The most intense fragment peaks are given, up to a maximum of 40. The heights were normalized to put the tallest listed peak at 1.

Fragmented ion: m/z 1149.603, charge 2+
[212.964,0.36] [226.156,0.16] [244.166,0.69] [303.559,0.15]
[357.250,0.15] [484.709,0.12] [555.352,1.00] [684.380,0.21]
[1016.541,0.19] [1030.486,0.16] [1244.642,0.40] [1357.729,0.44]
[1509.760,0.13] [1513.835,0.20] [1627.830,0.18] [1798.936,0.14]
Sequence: LGLESGNGGGVIDLNAFEPTLPK, 0.90
Modified residues: none; Monoisotopic mass: 2297.1903 Da; Matched intensity: 72%; Bond coverage: 8 of 22; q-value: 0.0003; Precursor neutral mass: 2297.191 Da; Order taken from the database: L1-S5, G6-G9, G10-V11, D13-L14, N15-E18, P19-T20, P22-K23
Annotation: y2 (244.17), y3 (357.25), y5 (555.35), y9 (1016.54), y11 (1244.64), y12 (1357.73), y14 (1513.84), y18 (1798.94), y2-18 (226.16)

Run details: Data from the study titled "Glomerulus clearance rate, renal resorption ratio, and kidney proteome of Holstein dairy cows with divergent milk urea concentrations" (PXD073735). The sample analysed here came from Bos taurus. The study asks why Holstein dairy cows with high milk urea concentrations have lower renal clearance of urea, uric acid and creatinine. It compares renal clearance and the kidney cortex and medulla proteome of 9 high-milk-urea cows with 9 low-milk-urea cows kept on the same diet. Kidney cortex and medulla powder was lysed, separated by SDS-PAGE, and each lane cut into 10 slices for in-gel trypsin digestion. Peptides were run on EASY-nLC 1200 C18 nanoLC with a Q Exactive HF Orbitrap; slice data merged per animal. The proteins were cleaved with trypsin. The measurements were made on Q Exactive HF.